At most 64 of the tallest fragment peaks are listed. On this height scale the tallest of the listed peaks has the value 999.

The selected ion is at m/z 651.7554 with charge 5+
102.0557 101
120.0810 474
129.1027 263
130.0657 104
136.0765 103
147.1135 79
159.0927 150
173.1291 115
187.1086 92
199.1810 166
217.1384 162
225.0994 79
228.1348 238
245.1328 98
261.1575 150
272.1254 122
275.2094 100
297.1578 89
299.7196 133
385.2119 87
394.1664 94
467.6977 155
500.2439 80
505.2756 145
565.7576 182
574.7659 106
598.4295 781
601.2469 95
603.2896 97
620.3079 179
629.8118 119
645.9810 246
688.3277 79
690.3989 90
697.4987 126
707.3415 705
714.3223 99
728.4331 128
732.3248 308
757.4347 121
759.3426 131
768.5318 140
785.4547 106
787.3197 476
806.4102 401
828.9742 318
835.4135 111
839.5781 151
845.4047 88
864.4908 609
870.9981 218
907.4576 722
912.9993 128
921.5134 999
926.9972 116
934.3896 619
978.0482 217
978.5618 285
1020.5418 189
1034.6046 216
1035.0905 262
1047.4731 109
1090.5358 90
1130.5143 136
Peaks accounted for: 102.0557 [E immonium], 120.0810 [F immonium], 129.1027 [y1-H2O], 147.1135 [y1], 217.1384 [a2], 228.1348 [internal IN], 245.1328 [b2], 272.1254 [internal DGV], 275.2094 [y2], 299.7196 [y5++], 385.2119 [internal DGVL], 598.4295 [y5], 603.2896 [b6], 688.3277 [internal PKDFEA], 697.4987 [y6], 714.3223 [b7-H2O], 728.4331 [y13++], 732.3248 [b7], 768.5318 [y7], 785.4547 [y14++], 828.9742 [y15++], 839.5781 [y8], 845.4047 [b8], 864.4908 [y16++], 912.9993 [y17-NH3++], 921.5134 [y17++], 978.0482 [y18++], 1034.6046 [y19++]
Rank 1: MLETAGEIADGVLINASNPKDFEAAVPLIKK
Estimated confidence: high
Mods: none
Calculated mass: 3253.7268 Da
Error: +4.2 ppm
Intensity explained: 47%
Backbone bonds with an ion: 17 of 30
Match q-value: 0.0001
Source protein: 5,10-methylenetetrahydromethanopterin reductase (mer, Q6M159)
Residues the ladder does not order: M1-L2, E3-G6, A9-V12, P19-E23, P27-I29

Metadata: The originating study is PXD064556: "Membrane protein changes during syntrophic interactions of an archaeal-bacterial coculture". Species in the dataset: Nitratidesulfovibrio vulgaris str. Hildenborough and Methanococcus maripaludis S2. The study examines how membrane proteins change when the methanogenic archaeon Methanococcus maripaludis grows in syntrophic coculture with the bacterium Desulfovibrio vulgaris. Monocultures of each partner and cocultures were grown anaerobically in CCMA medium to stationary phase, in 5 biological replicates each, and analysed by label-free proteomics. Conditions of this sample: treatment: monoculture; material: whole cells; medium: CCMA medium, anaerobic, 37 °C; time: stationary phase. The sample was digested using trypsin. Mass spectrometer: Orbitrap Exploris 480. Fragmentation method: HCD.